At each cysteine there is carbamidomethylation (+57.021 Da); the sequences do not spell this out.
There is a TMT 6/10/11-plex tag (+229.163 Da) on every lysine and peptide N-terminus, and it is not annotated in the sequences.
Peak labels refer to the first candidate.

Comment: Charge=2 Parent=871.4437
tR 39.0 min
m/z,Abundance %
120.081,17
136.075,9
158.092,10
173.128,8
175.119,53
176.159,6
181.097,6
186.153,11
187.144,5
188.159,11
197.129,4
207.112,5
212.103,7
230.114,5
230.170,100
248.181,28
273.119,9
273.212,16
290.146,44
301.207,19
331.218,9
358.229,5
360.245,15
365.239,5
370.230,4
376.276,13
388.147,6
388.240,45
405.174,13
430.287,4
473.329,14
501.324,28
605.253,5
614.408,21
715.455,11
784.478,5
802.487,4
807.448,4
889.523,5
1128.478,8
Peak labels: 175.119 is y1 +R, 290.146 is y2 +D, 405.174 is y3 +D, 605.253 is y5 +AE, 1128.478 is y10, 301.207 is b1 +A, 388.240 is b2 +S, 501.324 is b3 +I, 614.408 is b4 +L, 715.455 is b5 +T, 802.487 is b6 +S, 889.523 is b7 +S, 158.092 is y1-NH3, 273.119 is y2-NH3, 388.147 is y3-NH3, 370.230 is b2-H2O, 784.478 is b6-H2O, 273.212 is a1, 360.245 is a2, 473.329 is a3, 120.081 is imm(F), 230.170 is cleaved tag
Top hit: ASILTSSFTAEDDR - 0.99
Mods: only the fixed ones | Formula: C71[13C]4H121N18[15N]O28 | Monoisotopic mass: 1740.8733 Da | Mass error: -0.3 ppm | Backbone bonds with an ion: 11 of 13 | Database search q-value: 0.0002 | Source protein: NIMA-related kinase 3 (Nek3, D3ZTD6) | Residues: 380-393 | Organism: Rattus norvegicus | Order not fixed by the main ion series: F8-T9, A10-E11

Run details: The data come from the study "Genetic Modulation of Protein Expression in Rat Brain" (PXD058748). The sample derives from Rattus norvegicus. Recorded for this sample: material: whole brain. The enzyme used for digestion was trypsin. MS/MS on Orbitrap Fusion, fragmentation by HCD.